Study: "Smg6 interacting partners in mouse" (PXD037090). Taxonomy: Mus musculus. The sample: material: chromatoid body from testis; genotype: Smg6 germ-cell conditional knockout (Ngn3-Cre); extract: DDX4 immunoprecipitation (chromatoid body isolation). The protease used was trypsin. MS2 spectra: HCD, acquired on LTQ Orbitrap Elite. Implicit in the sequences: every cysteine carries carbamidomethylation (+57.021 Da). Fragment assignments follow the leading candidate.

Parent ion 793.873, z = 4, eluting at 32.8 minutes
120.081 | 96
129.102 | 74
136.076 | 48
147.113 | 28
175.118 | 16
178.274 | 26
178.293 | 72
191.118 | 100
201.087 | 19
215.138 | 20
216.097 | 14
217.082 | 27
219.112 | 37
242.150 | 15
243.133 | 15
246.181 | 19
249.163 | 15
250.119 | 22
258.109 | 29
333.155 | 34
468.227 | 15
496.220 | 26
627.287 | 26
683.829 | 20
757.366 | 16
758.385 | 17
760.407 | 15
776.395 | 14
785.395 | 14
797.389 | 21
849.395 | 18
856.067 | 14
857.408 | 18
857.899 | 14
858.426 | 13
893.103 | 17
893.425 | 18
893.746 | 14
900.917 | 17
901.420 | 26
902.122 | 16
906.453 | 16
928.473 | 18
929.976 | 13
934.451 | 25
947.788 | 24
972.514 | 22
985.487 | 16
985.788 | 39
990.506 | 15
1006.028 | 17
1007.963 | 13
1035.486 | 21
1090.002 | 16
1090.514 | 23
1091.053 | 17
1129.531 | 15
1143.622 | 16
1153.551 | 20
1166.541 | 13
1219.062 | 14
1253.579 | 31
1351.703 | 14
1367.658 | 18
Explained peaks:
y1 +K	147.113
y2 +V	246.181
y6	797.389
y7 +H	934.451
y8 +T	1035.486
y9 +M	1166.541
y10 +S	1253.579
y10++	627.287
y11++ +I	683.829
y12++ +F	757.366
y14++ +EA	857.408
y15++ +S	900.917
y17++ +DV	1007.963
y19++ +KY	1153.551
y22+++ +IEE	893.103
b2 +AF	219.112
b3 +N	333.155
b4 +Y	496.220
y1-H2O	129.102
b7-H2O	849.395
a2	191.118
a4	468.227
internal EA	201.087
internal IE-CO	215.138
internal SE	217.082
internal IE	243.133
internal QE	258.109
F immonium	120.081
Y immonium	136.076
y15++ isotope	901.420
Top candidate: AFNYIEEKYDVSEAFISMTHMYQEVK
Confidence: 0.99
Modifications: none; Formula: C144H210N32O45S2; Residues the ladder does not order: A1-F2, I5-E7, K8-Y9, D10-V11, E13-A14, M21-E24